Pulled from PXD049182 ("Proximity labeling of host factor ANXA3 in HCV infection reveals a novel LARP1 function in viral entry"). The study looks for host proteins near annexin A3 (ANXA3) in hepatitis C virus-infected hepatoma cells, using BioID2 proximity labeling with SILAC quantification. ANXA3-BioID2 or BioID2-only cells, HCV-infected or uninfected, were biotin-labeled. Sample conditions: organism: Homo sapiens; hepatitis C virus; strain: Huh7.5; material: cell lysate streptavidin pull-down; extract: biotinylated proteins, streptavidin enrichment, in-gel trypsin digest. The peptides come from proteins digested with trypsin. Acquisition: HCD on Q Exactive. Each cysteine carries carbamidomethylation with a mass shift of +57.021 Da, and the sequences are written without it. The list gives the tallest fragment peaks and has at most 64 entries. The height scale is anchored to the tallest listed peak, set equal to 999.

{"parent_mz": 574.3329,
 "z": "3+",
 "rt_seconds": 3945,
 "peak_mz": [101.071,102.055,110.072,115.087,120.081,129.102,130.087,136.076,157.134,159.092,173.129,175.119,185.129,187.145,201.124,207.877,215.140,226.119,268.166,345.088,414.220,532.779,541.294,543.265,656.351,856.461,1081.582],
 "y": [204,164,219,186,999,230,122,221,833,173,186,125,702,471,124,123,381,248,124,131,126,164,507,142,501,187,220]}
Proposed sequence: AITIAGIPQSIIECVK(+8) (0.90)
Mods: a heavy SILAC label on K16
Chemical formula: C70[13C]6H133N17[15N]2O23S
Explained intensity: 68%
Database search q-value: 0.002
Protein match: Poly(rC)-binding protein 2 (PCBP2, Q15366)
Observed mass: 1719.977 Da
Stretches of unproven order: A1-I2, T3-I7, P8-Q9, S10-I11, C14-K16
Explained peaks:
y3 414.220
y4 543.265
y5 656.351
y7 856.461
y9 1081.582
y9^2 541.294
b2 185.129
y9-NH3^2 532.779
b3-H2O 268.166
a2 157.134
int SI-CO 173.129
int IT-CO 187.145
int SI 201.124
int IT 215.140
int PQ 226.119
immonium Q 101.071
immonium E 102.055